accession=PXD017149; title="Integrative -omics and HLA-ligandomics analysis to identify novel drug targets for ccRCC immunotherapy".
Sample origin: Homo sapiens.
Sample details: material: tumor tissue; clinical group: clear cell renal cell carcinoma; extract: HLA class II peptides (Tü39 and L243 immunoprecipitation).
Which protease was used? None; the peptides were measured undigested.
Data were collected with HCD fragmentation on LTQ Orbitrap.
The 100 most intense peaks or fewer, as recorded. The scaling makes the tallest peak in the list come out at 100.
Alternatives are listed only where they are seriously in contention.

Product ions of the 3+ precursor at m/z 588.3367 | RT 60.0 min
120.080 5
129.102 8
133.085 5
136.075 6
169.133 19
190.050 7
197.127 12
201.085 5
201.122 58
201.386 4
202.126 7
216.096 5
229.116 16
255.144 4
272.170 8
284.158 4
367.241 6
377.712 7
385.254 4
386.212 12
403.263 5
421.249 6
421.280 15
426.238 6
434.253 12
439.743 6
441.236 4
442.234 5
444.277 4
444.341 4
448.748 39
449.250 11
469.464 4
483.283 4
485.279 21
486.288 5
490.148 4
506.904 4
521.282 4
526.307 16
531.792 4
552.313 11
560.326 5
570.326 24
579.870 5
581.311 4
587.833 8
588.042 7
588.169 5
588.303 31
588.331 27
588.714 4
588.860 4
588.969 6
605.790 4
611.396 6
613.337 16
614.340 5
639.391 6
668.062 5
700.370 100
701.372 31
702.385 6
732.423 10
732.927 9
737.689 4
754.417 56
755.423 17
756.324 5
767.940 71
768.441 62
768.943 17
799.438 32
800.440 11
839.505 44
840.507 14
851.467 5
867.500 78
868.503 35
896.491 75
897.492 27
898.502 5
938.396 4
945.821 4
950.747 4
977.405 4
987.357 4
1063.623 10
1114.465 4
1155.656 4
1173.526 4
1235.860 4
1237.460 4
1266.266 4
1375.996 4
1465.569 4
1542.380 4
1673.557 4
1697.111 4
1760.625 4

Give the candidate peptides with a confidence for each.
* DIAARLNIPVSQVNPR 0.99

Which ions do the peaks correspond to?
- y2, 272.170
- y3, 386.212
- y4, 485.279
- y5, 613.337
- y6, 700.370
- y7, 799.438
- y8, 896.491
- y8++, 448.748
- y13++, 732.423
- y14++, 767.940
- b2, 229.116
- b7, 754.417
- b7++, 377.712
- b8, 867.500
- b8++, 434.253
- b10, 1063.623
- y2-NH3, 255.144
- y8-H2O++, 439.743
- a2, 201.122
- a8, 839.505
- precursor+++, 588.331
- int(PV-CO), 169.133
- int(PV), 197.127
- int(SQ), 216.096
- int(PVS), 284.158
- a2 isotope, 202.126
- y8++ isotope, 449.250
- y4 isotope, 486.288
- y5 isotope, 614.340
- y6 isotope, 701.372
- y6 2nd isotope, 702.385
- y13++ isotope, 732.927
- b7 isotope, 755.423
- y14++ isotope, 768.441
- y14++ 2nd isotope, 768.943
- y7 isotope, 800.440
- a8 isotope, 840.507
- b8 isotope, 868.503
- y8 isotope, 897.492
- y8 2nd isotope, 898.502

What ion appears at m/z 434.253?
m/z 434.253 represents b8++, namely the first 8 residues (DIAARLNI), charge 2+.